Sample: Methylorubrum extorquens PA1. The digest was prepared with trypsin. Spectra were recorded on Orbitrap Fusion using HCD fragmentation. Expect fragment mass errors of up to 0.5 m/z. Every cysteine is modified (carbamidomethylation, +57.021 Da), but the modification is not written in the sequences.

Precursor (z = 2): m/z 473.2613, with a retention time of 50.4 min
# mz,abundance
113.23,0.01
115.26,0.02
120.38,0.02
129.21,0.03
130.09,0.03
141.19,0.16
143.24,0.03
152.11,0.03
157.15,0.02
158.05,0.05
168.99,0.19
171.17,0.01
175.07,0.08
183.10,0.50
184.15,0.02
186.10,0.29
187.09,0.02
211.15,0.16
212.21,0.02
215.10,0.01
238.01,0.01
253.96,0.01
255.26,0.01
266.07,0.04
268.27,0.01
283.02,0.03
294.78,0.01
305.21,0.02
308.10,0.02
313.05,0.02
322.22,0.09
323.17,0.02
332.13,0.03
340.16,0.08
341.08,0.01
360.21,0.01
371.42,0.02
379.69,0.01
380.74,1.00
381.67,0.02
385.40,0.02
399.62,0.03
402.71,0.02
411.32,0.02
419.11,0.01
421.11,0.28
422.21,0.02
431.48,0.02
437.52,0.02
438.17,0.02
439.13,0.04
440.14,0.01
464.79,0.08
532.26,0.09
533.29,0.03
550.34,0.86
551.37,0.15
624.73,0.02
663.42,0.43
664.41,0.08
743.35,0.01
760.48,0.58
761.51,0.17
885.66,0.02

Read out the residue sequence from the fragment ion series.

In neutral form, the 2+ precursor at m/z 473.2613 has a mass of 944.508 Da.

y series read C-terminus first; origin at water plus a proton (19.018):
y1 175.07: +156.05 = R
y2 322.22: +147.15 = F
y3 421.11: +98.89 = V
y4 550.34: +129.23 = E
y5 663.42: +113.08 = L/I
y6 760.48: +97.06 = P
Interval from the last y ion to the full peptide (MH+): 185.04 = a gap that may be A + N, or G + K/Q (this step gives no order)

b-ion series, N-terminus onward, starting at 1.007 (a proton):
b2 186.10: +185.09 = a gap that may be A + N, or G + K/Q (this step gives no order)
b3 283.02: +96.92 = P

These steps get as far as <185.09>PLEVFR, leaving the gaps open. Any L could be I.

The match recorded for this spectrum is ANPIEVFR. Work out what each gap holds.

The gap of 185.09 is AN, calculated 185.080.
Peptide mass: 944.508 Da (calculated).

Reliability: confident, 99%
Fragment assignments: 175.07 (y1); 322.22 (y2); 421.11 (y3); 550.34 (y4); 663.42 (y5); 332.13 (y5(2+)); 760.48 (y6); 380.74 (y6(2+)); 186.10 (b2); 283.02 (b3); 157.15 (y1-H2O); 305.21 (y2-NH3); 532.26 (y4-H2O); 168.99 (b2-NH3); 266.07 (b3-NH3); 422.21 (y3 isotope); 551.37 (y4 isotope); 664.41 (y5 isotope); 761.51 (y6 isotope)